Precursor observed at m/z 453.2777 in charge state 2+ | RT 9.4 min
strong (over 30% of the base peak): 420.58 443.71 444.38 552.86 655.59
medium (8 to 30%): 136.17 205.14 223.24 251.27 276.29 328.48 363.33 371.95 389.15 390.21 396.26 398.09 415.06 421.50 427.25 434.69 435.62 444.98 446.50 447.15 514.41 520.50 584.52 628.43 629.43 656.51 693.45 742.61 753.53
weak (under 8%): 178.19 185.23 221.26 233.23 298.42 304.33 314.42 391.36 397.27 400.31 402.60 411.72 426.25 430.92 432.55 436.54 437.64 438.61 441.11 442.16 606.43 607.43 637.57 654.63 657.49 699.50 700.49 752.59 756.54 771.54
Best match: YSASK(+6)PLK(+6), 0.99
Molecular formula: C29[13C]12H68N10O12
Calculated mass: 904.5421 Da
Error: -1.4 ppm
Observed mass: 904.541 Da
Fragment matches: 223.24 a2+; 233.23 b2-H2O+; 251.27 b2+; 304.33 b3-H2O+; 328.48 y6++; 363.33 y3+; 371.95 y7++; 444.38 p-H2O++; 584.52 y5+; 637.57 y6-H2O+; 655.59 y6+; 656.51 y6+ isotope; 742.61 y7+; 753.53 b7+

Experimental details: This sample is of Homo sapiens origin. Sample details: strain: HCT116; material: cells; treatment: anti-FLAG immunoprecipitation (iChIP of p16INK4A locus). The sample was digested using trypsin. Measured on LTQ Orbitrap Velos (CID). MS2 resolution: low (0.5 m/z tolerance).